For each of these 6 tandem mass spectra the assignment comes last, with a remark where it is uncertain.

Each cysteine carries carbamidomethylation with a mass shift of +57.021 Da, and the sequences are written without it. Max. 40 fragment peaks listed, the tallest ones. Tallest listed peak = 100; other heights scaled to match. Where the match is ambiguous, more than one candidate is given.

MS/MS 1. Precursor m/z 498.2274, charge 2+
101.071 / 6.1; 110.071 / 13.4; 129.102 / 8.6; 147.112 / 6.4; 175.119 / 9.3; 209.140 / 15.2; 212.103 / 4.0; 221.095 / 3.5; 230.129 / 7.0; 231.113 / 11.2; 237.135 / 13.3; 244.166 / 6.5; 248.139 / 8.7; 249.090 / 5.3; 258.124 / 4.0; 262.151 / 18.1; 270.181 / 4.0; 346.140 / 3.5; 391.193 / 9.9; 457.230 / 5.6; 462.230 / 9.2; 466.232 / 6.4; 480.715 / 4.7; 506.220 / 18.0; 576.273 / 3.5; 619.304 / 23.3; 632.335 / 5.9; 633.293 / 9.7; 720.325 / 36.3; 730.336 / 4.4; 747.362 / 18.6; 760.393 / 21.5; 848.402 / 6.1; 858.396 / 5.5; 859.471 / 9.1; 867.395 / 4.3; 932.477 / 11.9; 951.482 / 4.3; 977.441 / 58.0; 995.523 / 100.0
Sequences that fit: unknown

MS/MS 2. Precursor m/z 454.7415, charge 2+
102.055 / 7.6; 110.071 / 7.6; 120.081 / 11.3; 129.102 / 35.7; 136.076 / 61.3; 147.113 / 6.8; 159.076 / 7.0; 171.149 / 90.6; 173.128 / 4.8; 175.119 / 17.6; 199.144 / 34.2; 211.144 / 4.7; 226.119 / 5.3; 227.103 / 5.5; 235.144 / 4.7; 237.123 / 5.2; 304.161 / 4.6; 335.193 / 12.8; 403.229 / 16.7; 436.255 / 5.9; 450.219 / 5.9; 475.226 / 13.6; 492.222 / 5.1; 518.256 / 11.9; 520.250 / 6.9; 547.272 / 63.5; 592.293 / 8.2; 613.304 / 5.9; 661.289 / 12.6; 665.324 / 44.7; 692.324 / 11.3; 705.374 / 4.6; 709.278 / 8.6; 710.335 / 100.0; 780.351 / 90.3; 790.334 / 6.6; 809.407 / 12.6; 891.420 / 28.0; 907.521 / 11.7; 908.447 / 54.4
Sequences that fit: {"VVYPDTSK": "fairly confident, 95%"}
Formula: C41H65N9O14; Monoisotopic mass: 907.4651 Da; Error: +3.7 ppm
Fragment assignments: y6 = 710.34, a2 = 171.15, y5 = 547.27, immonium Y = 136.08, y1-18 = 129.10, b2 = 199.14, y3 = 335.19, y7 = 809.41, y6-18 = 692.32, y1 = 147.11, y4 = 450.22

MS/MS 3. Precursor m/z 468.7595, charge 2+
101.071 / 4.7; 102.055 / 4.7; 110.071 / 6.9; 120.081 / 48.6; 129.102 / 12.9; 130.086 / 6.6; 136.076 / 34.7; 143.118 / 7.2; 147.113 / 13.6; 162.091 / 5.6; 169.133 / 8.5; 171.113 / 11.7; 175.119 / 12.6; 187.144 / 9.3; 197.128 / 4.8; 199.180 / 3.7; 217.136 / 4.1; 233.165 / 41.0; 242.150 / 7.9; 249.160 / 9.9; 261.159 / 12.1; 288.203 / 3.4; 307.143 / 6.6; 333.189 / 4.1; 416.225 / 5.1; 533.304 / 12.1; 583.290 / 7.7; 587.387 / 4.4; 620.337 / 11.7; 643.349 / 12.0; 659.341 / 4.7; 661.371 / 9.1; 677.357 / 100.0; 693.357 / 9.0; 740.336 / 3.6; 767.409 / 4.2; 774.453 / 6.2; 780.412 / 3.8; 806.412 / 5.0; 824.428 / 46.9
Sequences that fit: no peptide assigned

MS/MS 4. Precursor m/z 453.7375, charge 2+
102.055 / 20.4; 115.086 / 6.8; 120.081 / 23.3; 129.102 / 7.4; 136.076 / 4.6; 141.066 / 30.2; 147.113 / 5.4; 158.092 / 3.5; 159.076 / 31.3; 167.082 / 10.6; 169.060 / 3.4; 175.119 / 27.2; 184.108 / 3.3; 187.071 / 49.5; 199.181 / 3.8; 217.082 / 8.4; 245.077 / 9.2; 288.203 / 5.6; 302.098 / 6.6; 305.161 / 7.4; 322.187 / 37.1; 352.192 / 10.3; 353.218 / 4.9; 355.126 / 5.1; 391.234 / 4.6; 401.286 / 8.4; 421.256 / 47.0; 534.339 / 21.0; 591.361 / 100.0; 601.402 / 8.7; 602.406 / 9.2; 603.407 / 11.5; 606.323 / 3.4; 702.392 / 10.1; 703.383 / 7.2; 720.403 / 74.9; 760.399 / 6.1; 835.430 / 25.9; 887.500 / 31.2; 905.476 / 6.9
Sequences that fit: {"ADEGLVFR": "confident, 99%"}
Formula: C40H63N11O13; Monoisotopic mass: 905.4607 Da; Error: -0.3 ppm
Fragment assignments: y5 = 591.36, y6 = 720.40, b2 = 187.07, y3 = 421.26, y2 = 322.19, a2 = 159.08, y1 = 175.12, y7 = 835.43, immonium F = 120.08, y4 = 534.34, immonium E = 102.06, y6-17(2+) = 352.19, y6-18 = 702.39, internal DE = 245.08, internal DE-28 = 217.08, y2-17 = 305.16, y6-17 = 703.38, internal DEG = 302.10, b4-18 = 355.13, y1-17 = 158.09, b2-18 = 169.06

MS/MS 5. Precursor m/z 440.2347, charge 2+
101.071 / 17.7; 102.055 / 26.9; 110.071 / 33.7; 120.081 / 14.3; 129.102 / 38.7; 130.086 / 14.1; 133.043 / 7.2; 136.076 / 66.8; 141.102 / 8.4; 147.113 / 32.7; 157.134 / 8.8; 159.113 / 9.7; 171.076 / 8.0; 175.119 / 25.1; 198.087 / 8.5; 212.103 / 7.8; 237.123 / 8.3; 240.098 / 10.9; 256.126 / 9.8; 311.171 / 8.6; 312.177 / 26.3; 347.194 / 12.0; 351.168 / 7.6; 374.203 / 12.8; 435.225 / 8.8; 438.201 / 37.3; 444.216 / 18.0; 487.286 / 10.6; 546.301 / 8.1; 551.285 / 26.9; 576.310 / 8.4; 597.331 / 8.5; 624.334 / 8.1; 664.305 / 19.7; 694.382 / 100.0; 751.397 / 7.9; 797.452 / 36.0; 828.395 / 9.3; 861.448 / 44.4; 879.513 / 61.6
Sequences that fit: {"QSIISGM[Oxidation]K": "fairly confident, 95%"}
Formula: C36H66N10O13S; Monoisotopic mass: 878.4532 Da; Error: +1.9 ppm
Fragment assignments: y1-18 = 129.10, y4 = 438.20, y1 = 147.11, y5 = 551.29, a1 = 101.07, y1-17 = 130.09, y4-64 = 374.20, y5-64 = 487.29, b3-18 = 311.17, b2-18 = 198.09, y7 = 751.40, y3 = 351.17

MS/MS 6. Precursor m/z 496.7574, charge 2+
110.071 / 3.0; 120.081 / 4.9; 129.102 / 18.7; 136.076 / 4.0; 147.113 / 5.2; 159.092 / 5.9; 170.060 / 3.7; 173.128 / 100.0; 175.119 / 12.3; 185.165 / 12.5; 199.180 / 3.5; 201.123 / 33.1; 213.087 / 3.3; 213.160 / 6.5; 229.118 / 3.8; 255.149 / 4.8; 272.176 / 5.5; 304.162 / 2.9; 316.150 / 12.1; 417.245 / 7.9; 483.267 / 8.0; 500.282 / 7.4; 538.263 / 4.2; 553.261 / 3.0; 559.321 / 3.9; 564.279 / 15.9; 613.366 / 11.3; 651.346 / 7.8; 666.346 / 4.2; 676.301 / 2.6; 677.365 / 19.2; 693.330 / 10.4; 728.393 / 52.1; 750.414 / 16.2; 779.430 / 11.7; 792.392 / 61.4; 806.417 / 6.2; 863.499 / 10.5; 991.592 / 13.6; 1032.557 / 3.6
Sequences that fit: {"SLDLM[Oxidation]LER": "fairly confident, 95%"}
Formula: C41H73N11O15S; Monoisotopic mass: 991.5008 Da; Error: -0.6 ppm
Fragment assignments: a2 = 173.13, y6 = 792.39, y6-64 = 728.39, b2 = 201.12, y5 = 677.37, y4 = 564.28, y1 = 175.12, b3 = 316.15, y5-64 = 613.37, y3 = 417.25, y4-64 = 500.28, internal LD = 229.12, y2 = 304.16

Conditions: The sample originates from Nicotiana benthamiana. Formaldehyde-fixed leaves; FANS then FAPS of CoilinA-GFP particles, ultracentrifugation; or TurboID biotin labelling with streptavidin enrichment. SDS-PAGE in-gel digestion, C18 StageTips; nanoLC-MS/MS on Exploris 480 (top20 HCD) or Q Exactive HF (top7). Cleaved with trypsin. Fragments with a clear isotope pattern were recalculated as singly charged ions.